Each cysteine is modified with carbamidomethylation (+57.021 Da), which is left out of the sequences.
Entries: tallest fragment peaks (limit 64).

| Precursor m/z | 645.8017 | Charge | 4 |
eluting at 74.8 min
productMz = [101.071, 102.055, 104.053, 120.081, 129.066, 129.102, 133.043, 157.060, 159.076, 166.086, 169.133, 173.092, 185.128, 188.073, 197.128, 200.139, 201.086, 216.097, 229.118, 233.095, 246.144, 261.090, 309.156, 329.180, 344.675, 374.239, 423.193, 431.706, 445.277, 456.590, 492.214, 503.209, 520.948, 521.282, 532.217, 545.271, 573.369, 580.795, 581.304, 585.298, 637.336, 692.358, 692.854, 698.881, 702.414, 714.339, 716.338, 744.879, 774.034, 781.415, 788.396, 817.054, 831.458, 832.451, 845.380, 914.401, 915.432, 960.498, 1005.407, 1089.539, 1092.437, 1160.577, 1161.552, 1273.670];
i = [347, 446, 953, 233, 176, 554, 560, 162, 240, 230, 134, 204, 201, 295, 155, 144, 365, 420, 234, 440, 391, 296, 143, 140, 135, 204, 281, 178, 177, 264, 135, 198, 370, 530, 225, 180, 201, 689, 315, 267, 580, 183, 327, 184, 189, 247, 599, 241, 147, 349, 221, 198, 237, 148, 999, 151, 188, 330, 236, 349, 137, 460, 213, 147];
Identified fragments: 101.071 [imm. Q], 102.055 [imm. E], 104.053 [imm. M], 133.043 [imm. C(cam)], 173.092 [int(AE-CO)], 185.128 [int(IA)], 200.139 [int(KA)], 201.086 [int(AE)], 216.097 [int(SQ)], 229.118 [y2-NH3], 233.095 [a2], 246.144 [y2], 261.090 [b2], 329.180 [int(SQL)], 374.239 [y3], 423.193 [b7 2+], 445.277 [y4], 503.209 [b8 2+], 532.217 [b4], 545.271 [y9 2+], 573.369 [y5], 580.795 [y10 2+], 637.336 [y11 2+], 692.358 [y12-H2O 2+], 692.854 [y12-NH3 2+], 702.414 [y6], 716.338 [b6], 744.879 [y13 2+], 774.034 [y20 3+], 788.396 [y14 2+], 817.054 [y21 3+], 831.458 [y7], 845.380 [b7], 960.498 [y8], 1005.407 [b8], 1089.539 [y9], 1092.437 [b9], 1160.577 [y10], 1273.670 [y11]
Likeliest peptide: MEDRIAECSSQLAEEEEKAKNL (prob. 99%)
Elemental formula: C104H174N30O42S2 | Bond coverage: 17 of 21 | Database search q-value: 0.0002 | Protein match: Myosin-10 (MYH10, P35580) | Protein positions: 1004-1025 | Taxon: Homo sapiens | Residues the ladder does not order: D3-R4, I5-A6, S10-Q11, N21-L22

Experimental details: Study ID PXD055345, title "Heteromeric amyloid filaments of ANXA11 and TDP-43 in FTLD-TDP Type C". Sample from Homo sapiens. Sample conditions: material: prefrontal cortex, sarkosyl-insoluble filament extract; clinical group: FTLD-TDP type C; extract: sarkosyl-insoluble, chymotrypsin digest; fraction: 1. Digest: chymotrypsin. Instrument = Q Exactive Plus; fragmentation = HCD.